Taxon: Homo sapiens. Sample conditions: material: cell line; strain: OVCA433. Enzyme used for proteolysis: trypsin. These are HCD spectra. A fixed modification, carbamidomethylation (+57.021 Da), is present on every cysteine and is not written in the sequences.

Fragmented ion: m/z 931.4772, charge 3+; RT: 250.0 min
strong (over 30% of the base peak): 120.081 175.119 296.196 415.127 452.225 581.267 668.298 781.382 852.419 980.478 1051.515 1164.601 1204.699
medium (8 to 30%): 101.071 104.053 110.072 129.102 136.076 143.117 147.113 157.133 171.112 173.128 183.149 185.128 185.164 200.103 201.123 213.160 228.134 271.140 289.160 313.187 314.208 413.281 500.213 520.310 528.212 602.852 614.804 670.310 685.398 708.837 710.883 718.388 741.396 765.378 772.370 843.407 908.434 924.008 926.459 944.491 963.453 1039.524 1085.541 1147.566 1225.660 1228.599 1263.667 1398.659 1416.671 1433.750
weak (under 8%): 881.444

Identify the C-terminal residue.
R = arginine.

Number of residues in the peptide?
Residue count: 26.

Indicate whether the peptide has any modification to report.
None to report.

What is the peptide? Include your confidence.
LSIVDDEATLNGMGLVIAQALSEYNR (confidence 0.99)

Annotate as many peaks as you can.
y5 = 668.298, y9 = 1051.515, y10 = 1164.601, y7 = 852.419, y6 = 781.382, y8 = 980.478, y4 = 581.267, y3 = 452.225, b3-H2O = 296.196, y1 = 175.119, Imm-Y = 136.076, y11 = 1263.667, int(IV-CO) = 185.164, int(AQ) = 200.103, b2 = 201.123, y2 = 289.160, int(IV) = 213.160, a2 = 173.128, Imm-Q = 101.071, b3 = 314.208, b12 = 1228.599, int(IA) = 185.128, b14 = 1416.671, int(IAQ) = 313.187, y8-NH3 = 963.453, Imm-M = 104.053, int(GL) = 171.112, y10-NH3 = 1147.566, int(AQA) = 271.140, b7 = 772.370, b10-H2O = 1039.524, b8 = 843.407, b14-H2O = 1398.659, int(LN) = 228.134, int(GL-CO) = 143.117, int(IA-CO) = 157.133

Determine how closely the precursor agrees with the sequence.
Referenced to the computed m/z of 931.4760, the error is +1.3 ppm.

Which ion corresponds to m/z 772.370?
You are looking at b7 at m/z 772.370, which corresponds to the first 7 residues (LSIVDDE), charge 1+.

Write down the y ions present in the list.
y1, y2, y3, y4, y5, y6, y7, y8, y9, y10 and y11.

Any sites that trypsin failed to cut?
Zero.